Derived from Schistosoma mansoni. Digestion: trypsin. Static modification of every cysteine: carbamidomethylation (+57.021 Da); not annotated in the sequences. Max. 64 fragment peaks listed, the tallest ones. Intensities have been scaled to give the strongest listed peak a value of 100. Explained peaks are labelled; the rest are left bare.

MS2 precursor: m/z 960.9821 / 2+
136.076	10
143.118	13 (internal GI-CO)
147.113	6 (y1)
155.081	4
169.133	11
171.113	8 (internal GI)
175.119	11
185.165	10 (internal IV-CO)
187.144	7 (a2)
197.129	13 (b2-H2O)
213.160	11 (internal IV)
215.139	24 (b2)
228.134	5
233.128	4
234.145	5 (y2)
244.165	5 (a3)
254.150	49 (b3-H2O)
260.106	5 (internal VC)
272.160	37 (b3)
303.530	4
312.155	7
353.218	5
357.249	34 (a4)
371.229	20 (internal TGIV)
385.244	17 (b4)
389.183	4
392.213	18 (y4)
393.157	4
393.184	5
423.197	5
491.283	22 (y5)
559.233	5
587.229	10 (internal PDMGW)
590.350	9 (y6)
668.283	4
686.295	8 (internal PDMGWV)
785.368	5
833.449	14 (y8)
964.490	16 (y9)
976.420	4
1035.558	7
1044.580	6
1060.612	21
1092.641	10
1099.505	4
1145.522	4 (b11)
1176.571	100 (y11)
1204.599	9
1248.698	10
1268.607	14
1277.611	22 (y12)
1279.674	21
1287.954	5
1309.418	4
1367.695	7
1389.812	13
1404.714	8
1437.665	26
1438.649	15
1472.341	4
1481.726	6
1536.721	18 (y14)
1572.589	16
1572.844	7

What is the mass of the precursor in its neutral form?
A neutral mass of 1919.950 Da follows from (m/z − 1.00728) × 2.

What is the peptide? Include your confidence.
ITGIVCTPDMGWVVSASK (confidence 99%)